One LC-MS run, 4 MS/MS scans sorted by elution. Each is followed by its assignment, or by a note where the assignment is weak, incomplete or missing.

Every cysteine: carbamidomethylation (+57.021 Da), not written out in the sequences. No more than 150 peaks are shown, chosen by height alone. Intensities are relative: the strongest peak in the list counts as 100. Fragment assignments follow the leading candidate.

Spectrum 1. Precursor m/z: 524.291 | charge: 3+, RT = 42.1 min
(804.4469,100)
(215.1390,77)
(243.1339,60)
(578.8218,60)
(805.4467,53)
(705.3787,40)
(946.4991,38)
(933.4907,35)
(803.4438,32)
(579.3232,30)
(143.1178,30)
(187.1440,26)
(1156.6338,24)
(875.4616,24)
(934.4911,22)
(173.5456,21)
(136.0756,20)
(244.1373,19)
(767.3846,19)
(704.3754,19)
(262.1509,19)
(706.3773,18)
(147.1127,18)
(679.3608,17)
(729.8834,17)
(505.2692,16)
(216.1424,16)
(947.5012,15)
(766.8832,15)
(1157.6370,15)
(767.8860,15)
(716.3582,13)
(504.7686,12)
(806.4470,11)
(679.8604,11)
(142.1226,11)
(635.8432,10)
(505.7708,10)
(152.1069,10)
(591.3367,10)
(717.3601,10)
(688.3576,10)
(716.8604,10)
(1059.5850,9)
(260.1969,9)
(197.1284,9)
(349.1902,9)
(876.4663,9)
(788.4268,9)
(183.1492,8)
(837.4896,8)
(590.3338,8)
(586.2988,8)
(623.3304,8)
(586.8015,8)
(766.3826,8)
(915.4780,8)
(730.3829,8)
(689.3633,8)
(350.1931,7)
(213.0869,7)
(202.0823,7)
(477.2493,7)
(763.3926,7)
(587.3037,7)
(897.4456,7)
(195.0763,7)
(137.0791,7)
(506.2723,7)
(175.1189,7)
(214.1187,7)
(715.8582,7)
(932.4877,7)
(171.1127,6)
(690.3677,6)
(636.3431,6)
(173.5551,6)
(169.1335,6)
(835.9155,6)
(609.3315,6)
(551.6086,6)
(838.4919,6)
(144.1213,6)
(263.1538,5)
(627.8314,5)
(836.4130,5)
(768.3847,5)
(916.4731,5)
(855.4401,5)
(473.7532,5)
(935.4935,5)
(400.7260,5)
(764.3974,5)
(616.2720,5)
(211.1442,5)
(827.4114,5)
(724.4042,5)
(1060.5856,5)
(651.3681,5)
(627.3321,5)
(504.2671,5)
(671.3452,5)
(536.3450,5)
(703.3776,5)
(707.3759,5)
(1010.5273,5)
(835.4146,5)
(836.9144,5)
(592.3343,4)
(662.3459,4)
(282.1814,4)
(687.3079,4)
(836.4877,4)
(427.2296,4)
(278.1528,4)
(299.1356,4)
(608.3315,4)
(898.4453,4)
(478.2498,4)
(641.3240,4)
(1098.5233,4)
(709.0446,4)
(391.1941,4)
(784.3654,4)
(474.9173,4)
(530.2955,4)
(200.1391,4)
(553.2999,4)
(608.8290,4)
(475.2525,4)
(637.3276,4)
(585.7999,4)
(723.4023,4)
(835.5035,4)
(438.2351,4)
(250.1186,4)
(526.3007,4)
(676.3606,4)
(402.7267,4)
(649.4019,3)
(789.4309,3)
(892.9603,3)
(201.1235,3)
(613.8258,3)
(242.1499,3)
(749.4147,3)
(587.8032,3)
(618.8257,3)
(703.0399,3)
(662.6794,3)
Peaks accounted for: none
Top hit: unassigned

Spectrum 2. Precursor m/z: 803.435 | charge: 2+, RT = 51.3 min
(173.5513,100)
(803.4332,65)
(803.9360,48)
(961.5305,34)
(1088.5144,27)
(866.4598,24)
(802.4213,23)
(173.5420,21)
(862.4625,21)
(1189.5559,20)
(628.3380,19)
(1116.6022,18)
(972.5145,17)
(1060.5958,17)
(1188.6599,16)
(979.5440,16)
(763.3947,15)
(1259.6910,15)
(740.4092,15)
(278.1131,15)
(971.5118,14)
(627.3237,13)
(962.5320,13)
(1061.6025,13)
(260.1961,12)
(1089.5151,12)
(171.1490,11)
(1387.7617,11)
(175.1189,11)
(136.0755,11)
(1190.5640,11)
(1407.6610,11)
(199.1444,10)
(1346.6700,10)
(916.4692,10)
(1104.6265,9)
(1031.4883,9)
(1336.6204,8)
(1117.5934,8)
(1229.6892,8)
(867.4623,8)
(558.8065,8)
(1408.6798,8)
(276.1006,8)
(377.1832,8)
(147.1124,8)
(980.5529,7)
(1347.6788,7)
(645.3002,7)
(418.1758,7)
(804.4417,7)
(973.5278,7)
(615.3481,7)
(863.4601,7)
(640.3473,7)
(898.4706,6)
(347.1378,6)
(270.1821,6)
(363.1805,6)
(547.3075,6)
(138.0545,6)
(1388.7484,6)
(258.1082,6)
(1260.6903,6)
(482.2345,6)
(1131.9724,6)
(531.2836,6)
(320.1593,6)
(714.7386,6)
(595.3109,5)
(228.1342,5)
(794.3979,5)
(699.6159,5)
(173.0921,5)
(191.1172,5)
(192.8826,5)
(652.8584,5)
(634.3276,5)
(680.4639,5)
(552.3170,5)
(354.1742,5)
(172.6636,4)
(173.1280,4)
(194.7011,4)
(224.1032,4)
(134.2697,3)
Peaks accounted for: 147.1124 -> y1 +K; 260.1961 -> y2 +L; 595.3109 -> y5 +YGN[+0.9840]; 866.4598 -> y8 +GTI; 979.5440 -> y9 +I; 1116.6022 -> y10 +H; 558.8065 -> y10++; 1229.6892 -> y11 +L; 615.3481 -> y11++; 278.1131 -> b3 +GGY; 377.1832 -> b4 +V; 627.3237 -> b6 +LH; 740.4092 -> b7 +I; 898.4706 -> b9 +GT; 1346.6700 -> b13; 961.5305 -> y9-H2O; 803.4332 -> p++; 320.1593 -> internal GYV; 136.0755 -> imm(Y); 803.9360 -> p++ 13C; 804.4417 -> p++ 13C2; 867.4623 -> y8 13C; 962.5320 -> y9-H2O 13C; 980.5529 -> y9 13C; 1347.6788 -> b13 13C
Top hit: GGYVLHIGTIYGN[+0.9840]LK
Confidence in the match: 0.95
Intensity explained: 37% | From protein: Alanine--tRNA ligase, cytoplasmic (Aars1, Q8BGQ7) | Organism: Mus musculus

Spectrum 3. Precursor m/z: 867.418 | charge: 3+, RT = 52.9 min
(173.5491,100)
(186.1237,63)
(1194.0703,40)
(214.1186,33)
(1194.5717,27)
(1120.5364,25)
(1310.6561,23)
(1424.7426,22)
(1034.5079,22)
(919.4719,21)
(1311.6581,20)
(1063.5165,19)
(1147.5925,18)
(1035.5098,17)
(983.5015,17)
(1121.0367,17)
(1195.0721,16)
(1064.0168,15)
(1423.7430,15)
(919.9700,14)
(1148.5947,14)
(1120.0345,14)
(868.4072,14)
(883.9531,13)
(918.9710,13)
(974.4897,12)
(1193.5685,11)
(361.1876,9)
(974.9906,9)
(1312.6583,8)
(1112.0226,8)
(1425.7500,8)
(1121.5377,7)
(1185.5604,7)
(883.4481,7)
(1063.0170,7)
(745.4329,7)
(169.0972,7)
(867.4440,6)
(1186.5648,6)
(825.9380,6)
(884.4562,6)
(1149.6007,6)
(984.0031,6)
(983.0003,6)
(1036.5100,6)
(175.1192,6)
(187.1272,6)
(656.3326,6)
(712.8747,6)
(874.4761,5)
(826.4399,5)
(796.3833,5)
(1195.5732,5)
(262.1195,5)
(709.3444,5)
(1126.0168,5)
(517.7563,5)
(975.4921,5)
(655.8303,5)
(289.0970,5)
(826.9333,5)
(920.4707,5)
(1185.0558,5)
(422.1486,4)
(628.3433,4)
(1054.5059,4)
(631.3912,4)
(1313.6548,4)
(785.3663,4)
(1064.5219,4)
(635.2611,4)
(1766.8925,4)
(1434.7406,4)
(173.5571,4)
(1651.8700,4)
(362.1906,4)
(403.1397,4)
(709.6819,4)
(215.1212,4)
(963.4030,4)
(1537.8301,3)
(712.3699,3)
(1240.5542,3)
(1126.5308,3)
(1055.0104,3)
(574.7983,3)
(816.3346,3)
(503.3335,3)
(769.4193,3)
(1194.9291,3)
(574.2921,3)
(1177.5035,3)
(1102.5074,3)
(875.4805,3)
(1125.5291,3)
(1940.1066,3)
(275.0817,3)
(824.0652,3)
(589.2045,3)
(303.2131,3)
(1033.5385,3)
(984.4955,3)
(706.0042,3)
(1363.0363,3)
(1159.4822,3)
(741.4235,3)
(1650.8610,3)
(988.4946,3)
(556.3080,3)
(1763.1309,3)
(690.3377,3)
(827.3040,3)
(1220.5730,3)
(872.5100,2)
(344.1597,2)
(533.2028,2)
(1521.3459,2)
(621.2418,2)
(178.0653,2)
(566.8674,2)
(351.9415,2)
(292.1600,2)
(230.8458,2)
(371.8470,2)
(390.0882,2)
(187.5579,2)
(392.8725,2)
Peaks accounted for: 175.1192 -> y1 +R; 303.2131 -> y2 +K; 503.3335 -> y4 +SL; 631.3912 -> y5 +Q; 745.4329 -> y6 +N; 874.4761 -> y7 +E; 1034.5079 -> y8 +C; 517.7563 -> y8++; 1147.5925 -> y9 +I; 574.2921 -> y9++; 1310.6561 -> y10 +Y; 655.8303 -> y10++; 1423.7430 -> y11 +L; 712.3699 -> y11++; 1650.8610 -> y13 +NI; 825.9380 -> y13++; 883.4481 -> y14++ +D; 918.9710 -> y15++ +A; 983.0003 -> y16++ +Q; 1063.0170 -> y17++ +C; 1120.0345 -> y18++ +N; 1193.5685 -> y19++ +F; 214.1186 -> b2 +NV; 361.1876 -> b3 +F; 635.2611 -> b5 +NC; 974.4897 -> y16-NH3++; 1054.5059 -> y17-NH3++; 1185.0558 -> y19-NH3++; 344.1597 -> b3-NH3; 1159.4822 -> b10-NH3; 186.1237 -> a2; 262.1195 -> internal FN; 275.0817 -> internal NC; 289.0970 -> internal CQ; 403.1397 -> internal NCQ; 422.1486 -> internal FNC; 187.1272 -> a2 13C; 215.1212 -> b2 13C; 362.1906 -> b3 13C; 574.7983 -> y9++ 13C; 656.3326 -> y10++ 13C; 712.8747 -> y11++ 13C; 826.4399 -> y13++ 13C; 875.4805 -> y7 13C; 883.9531 -> y14++ 13C; 884.4562 -> y14++ 13C2; 919.4719 -> y15++ 13C; 919.9700 -> y15++ 13C2; 920.4707 -> y15++ 13C3; 974.9906 -> y16-NH3++ 13C; 975.4921 -> y16-NH3++ 13C2; 983.5015 -> y16++ 13C; 984.0031 -> y16++ 13C2; 1035.5098 -> y8 13C; 1036.5100 -> y8 13C2; 1055.0104 -> y17-NH3++ 13C; 1063.5165 -> y17++ 13C; 1064.0168 -> y17++ 13C2; 1064.5219 -> y17++ 13C3; 1120.5364 -> y18++ 13C; 1121.0367 -> y18++ 13C2; 1121.5377 -> y18++ 13C3; 1148.5947 -> y9 13C; 1149.6007 -> y9 13C2; 1185.5604 -> y19-NH3++ 13C; 1194.0703 -> y19++ 13C; 1194.5717 -> y19++ 13C2; 1195.0721 -> y19++ 13C3; 1311.6581 -> y10 13C; 1312.6583 -> y10 13C2; 1313.6548 -> y10 13C3; 1424.7426 -> y11 13C; 1425.7500 -> y11 13C2; 1651.8700 -> y13 13C
Top hit: NVFNCQADNILYICENQSLKR picked at isotope +1
Confidence in the match: 0.99
Intensity explained: 73% | From protein: Schlafen family member 5 (Slfn5, Q8CBA2) | Organism: Mus musculus

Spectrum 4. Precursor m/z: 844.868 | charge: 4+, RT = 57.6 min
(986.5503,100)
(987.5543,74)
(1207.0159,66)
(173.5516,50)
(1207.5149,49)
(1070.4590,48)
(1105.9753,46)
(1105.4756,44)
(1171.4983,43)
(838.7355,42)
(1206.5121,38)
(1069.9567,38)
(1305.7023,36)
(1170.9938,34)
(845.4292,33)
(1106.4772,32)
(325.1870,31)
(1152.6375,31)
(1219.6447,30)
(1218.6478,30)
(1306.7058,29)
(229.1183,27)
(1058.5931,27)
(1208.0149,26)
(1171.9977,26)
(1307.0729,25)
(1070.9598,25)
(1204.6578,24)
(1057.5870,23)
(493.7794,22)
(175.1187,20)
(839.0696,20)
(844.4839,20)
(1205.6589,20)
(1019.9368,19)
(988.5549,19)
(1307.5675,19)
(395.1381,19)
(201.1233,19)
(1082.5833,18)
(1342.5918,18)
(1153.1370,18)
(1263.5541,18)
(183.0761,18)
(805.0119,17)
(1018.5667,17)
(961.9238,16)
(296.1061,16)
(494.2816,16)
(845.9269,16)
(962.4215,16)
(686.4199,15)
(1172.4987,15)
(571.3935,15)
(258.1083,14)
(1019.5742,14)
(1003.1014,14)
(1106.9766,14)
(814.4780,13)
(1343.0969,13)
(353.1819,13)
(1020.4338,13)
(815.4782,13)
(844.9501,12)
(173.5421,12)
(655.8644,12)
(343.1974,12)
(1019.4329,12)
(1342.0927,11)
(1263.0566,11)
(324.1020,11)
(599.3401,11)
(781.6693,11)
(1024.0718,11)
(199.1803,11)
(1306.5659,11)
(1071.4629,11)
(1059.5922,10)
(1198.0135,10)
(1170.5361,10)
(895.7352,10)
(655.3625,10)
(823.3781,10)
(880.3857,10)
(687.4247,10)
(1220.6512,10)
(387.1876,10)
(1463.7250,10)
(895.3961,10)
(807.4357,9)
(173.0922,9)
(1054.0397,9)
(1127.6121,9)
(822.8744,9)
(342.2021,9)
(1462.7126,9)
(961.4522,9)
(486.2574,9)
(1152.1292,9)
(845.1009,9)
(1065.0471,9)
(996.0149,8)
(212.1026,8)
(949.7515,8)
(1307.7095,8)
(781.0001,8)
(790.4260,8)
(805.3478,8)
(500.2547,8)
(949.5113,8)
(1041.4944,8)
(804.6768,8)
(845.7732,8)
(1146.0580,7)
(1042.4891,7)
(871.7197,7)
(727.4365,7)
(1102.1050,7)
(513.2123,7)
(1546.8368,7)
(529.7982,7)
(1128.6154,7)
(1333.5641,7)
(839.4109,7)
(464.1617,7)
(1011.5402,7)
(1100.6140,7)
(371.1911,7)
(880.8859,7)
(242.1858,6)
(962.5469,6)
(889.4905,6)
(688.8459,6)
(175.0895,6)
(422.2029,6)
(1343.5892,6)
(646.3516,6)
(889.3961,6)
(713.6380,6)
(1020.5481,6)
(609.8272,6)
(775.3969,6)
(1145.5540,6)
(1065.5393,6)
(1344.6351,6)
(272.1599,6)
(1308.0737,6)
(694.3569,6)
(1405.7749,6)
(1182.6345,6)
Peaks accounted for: 646.3516 -> y7; 775.3969 -> y8 +E; 1041.4944 -> y10 +HE; 1170.5361 -> y11 +E; 822.8744 -> y14++ +CWK; 880.3857 -> y15++ +D; 961.9238 -> y16++ +Y; 1019.4329 -> y17++ +D; 1069.9567 -> y18++ +T; 713.6380 -> y18+++; 1105.4756 -> y19++ +A; 1170.9938 -> y20++ +M; 781.0001 -> y20+++; 1206.5121 -> y21++ +A; 804.6768 -> y21+++; 1263.0566 -> y22++ +I; 1306.5659 -> y23++ +S; 1342.0927 -> y24++ +A; 258.1083 -> b3 +EAG; 371.1911 -> b4 +I; 1198.0135 -> y21-NH3++; 1333.5641 -> y24-NH3++; 183.0761 -> b2-H2O; 353.1819 -> b4-H2O; 513.2123 -> b5-H2O; 173.0922 -> a2; 343.1974 -> a4; 272.1599 -> internal ASI; 387.1876 -> internal EAVS; 395.1381 -> internal CYA; 805.0119 -> y21+++ 13C; 805.3478 -> y21+++ 13C2; 823.3781 -> y14++ 13C; 880.8859 -> y15++ 13C; 962.4215 -> y16++ 13C; 1019.9368 -> y17++ 13C; 1020.4338 -> y17++ 13C2; 1042.4891 -> y10 13C; 1070.4590 -> y18++ 13C; 1070.9598 -> y18++ 13C2; 1071.4629 -> y18++ 13C3; 1105.9753 -> y19++ 13C; 1106.4772 -> y19++ 13C2; 1106.9766 -> y19++ 13C3; 1171.4983 -> y20++ 13C; 1171.9977 -> y20++ 13C2; 1172.4987 -> y20++ 13C3; 1207.0159 -> y21++ 13C; 1207.5149 -> y21++ 13C2; 1208.0149 -> y21++ 13C3; 1263.5541 -> y22++ 13C; 1307.0729 -> y23++ 13C; 1307.5675 -> y23++ 13C2; 1308.0737 -> y23++ 13C3; 1342.5918 -> y24++ 13C; 1343.0969 -> y24++ 13C2; 1343.5892 -> y24++ 13C3
Top hit: EAGICYASIAMATDYDCWKEHEEAVSVDGV
Confidence in the match: 0.99
Intensity explained: 42% | From protein: S-methyl-5'-thioadenosine phosphorylase (Mtap, Q9CQ65) | Organism: Mus musculus

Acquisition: Biological source: Mus musculus. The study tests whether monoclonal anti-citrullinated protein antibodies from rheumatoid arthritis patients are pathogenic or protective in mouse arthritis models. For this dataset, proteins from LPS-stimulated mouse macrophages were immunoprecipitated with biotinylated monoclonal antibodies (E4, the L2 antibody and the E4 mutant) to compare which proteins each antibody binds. LPS-stimulated macrophage membrane/cytosolic protein extract immunoprecipitated with biotinylated antibodies on streptavidin beads; DTT/iodoacetamide, trypsin digestion, C18 desalting; nanoLC C18 50 cm, 80 min gradient, Orbitrap Fusion Lumos. Sample details: material: macrophage protein extract; treatment: LPS stimulation overnight; dose: 500 ng/ml LPS; extract: immunoprecipitation with biotinylated monoclonal antibody. Enzymatic digestion was performed using trypsin. Instrument and fragmentation method: Orbitrap Fusion Lumos, HCD.